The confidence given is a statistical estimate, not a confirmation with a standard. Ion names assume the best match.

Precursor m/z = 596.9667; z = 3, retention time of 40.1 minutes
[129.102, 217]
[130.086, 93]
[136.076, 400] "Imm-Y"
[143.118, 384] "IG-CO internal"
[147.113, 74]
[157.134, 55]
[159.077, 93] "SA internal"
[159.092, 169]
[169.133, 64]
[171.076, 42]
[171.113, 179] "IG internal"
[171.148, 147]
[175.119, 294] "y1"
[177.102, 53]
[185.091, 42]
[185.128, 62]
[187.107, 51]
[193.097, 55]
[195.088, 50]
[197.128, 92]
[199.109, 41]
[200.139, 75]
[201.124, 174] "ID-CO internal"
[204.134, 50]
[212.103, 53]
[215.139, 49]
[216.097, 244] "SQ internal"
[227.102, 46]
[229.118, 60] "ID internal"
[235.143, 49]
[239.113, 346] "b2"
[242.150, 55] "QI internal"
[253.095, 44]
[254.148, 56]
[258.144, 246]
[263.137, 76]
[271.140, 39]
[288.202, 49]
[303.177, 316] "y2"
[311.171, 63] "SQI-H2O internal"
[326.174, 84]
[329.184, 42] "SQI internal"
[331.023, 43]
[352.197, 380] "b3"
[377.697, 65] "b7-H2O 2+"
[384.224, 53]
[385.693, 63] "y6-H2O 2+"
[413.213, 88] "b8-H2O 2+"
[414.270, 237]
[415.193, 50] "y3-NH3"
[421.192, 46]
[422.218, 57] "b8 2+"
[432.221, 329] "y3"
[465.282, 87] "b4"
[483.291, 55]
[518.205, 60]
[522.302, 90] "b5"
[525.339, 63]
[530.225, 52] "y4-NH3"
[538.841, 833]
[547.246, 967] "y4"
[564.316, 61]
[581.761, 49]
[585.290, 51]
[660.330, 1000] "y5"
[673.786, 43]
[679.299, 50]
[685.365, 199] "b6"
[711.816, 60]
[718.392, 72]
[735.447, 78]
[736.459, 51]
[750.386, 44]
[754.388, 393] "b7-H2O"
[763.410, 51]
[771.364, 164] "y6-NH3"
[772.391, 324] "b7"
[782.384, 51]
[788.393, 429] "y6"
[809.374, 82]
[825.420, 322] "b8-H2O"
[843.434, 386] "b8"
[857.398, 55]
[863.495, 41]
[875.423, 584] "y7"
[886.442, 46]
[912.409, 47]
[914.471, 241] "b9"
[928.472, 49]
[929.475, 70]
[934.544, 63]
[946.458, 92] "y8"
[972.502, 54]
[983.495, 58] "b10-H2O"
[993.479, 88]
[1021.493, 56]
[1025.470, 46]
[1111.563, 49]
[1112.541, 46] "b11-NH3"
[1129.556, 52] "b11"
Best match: THLIGYSAASQIDEQR - confident
Mods: none; Elemental formula: C76H121N23O27; Precursor mass error: -1.1 ppm; Explained intensity: 65%; Backbone bonds with an ion: 14 of 15; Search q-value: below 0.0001; Source protein: Transcriptional regulator, GntR family (Pden_0240, A1AYL0); Position in protein: 77-92; Species: Paracoccus denitrificans; Measured neutral mass: 1787.878 Da; Order not shown by the fragments: T1-H2

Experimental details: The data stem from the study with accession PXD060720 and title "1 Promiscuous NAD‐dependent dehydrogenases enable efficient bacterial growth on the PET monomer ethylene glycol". Biological source: Paracoccus denitrificans SD1. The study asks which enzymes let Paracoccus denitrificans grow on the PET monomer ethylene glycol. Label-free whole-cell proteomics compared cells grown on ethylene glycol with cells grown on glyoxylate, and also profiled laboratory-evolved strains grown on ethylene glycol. Sample details: material: cells. The digesting enzyme was trypsin. The instrument in this experiment was Orbitrap Exploris 480; ions were fragmented by HCD.